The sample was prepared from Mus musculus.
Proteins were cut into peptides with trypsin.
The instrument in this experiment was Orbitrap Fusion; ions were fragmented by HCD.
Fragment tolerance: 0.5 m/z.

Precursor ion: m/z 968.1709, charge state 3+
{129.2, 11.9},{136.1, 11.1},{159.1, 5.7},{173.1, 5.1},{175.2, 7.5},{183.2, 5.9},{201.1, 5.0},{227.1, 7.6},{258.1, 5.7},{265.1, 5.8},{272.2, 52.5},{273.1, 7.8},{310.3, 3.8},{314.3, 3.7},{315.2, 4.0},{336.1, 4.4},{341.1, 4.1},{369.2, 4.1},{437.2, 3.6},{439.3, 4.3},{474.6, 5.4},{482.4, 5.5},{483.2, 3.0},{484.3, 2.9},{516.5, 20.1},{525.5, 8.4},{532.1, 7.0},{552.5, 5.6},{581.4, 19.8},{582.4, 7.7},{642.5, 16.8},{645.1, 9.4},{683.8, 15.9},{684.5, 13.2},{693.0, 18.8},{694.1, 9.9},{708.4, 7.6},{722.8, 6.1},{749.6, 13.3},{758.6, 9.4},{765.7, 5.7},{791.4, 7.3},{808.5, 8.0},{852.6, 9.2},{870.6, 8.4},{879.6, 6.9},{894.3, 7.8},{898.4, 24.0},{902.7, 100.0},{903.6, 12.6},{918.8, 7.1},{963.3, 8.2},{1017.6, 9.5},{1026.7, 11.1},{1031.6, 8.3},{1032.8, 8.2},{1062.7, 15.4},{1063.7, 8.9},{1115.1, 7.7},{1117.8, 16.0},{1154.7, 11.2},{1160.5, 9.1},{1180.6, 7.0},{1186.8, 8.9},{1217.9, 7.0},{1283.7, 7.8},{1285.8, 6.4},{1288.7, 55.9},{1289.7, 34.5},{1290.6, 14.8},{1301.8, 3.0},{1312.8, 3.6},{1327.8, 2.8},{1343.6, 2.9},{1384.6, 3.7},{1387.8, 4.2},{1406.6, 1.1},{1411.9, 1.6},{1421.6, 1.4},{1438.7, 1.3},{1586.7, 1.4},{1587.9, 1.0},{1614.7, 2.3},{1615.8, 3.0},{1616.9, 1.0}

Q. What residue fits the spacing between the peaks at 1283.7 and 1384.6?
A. Observed difference: 100.9. Matching residue: threonine (T). Residue mass: 101.0.

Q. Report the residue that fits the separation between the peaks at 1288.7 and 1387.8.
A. The gap is 99.1, which matches valine (V), residue mass 99.1.

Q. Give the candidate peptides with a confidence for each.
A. TYAPPTRAPAWATMVPEPISALPPDPR
Est. probability: 0.99

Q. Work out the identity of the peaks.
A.
ion	m/z
y1	175.2
y2	272.2
y5	581.4
y8	852.6
y10	1062.7
y10++	532.1
y12	1288.7
y12++	645.1
y13	1387.8
b2	265.1
b3	336.1
b10	1026.7
b12	1283.7
b12++	642.5
b13	1384.6
b13++	693.0
b14++	758.6
b15	1614.7
y3-H2O	369.2
b13-H2O++	683.8
b14-H2O++	749.6
immonium Y	136.1
immonium W	159.1
y5 isotope	582.4
y10 isotope	1063.7
y12 isotope	1289.7

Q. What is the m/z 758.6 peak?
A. What appears at m/z 758.6 is b14++, namely the first 14 residues (TYAPPTRAPAWATM), charge 2+.

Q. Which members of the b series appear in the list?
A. b2, b3, b10, b12, b13, b14 and b15.

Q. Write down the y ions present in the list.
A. y1, y2, y5, y8, y10, y12 and y13.

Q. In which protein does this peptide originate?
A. Rho GTPase-activating protein 23 (Arhgap23, Q69ZH9), residues 194 to 220.